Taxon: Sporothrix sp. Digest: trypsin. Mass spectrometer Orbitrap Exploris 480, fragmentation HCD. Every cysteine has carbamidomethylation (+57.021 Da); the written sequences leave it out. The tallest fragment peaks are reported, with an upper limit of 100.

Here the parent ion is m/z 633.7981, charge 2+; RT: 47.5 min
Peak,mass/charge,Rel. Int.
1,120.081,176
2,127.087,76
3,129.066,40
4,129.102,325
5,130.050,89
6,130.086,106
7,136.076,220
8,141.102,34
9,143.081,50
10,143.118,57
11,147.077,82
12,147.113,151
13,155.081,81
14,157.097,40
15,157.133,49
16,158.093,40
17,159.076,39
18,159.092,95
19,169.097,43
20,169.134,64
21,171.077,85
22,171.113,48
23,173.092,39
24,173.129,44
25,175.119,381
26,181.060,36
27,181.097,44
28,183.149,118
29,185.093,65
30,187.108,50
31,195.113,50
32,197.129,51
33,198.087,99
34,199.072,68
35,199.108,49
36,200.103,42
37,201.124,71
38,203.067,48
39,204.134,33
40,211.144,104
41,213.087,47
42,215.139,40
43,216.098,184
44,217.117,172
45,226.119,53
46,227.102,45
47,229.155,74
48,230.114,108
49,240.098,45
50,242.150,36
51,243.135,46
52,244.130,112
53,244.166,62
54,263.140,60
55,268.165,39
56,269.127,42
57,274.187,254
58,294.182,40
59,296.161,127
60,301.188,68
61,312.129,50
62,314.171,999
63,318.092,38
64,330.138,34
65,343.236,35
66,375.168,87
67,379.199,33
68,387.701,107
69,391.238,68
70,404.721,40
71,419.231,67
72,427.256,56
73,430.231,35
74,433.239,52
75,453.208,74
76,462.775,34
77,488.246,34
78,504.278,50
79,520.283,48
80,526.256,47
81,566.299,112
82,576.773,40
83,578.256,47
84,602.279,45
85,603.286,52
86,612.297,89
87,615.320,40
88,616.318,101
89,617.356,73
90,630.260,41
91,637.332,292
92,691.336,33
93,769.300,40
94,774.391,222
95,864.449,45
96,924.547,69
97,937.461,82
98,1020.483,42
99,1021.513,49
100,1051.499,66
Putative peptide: (+43.01)-ATNYHALYDR
Estimated probability: 0.85
Mods: carbamylation on the N-terminus | Molecular formula: C55H79N17O18 | Theoretical neutral mass: 1265.5789 Da | Matched intensity: 24% | Backbone bonds with an ion: 8 of 9 | Residues the ladder does not order: Y8-D9
Peak identities:
175.119 → y1 +R
453.208 → y3 +YD
566.299 → y4 +L
637.332 → y5 +A
774.391 → y6 +H
387.701 → y6 2+
937.461 → y7 +Y
1051.499 → y8 +N
526.256 → y8 2+
576.773 → y9 2+ +T
216.098 → b2 +(+43.01)-AT
330.138 → b3 +N
630.260 → b5 +YH
158.093 → y1-NH3
198.087 → b2-H2O
312.129 → b3-H2O
136.076 → imm. Y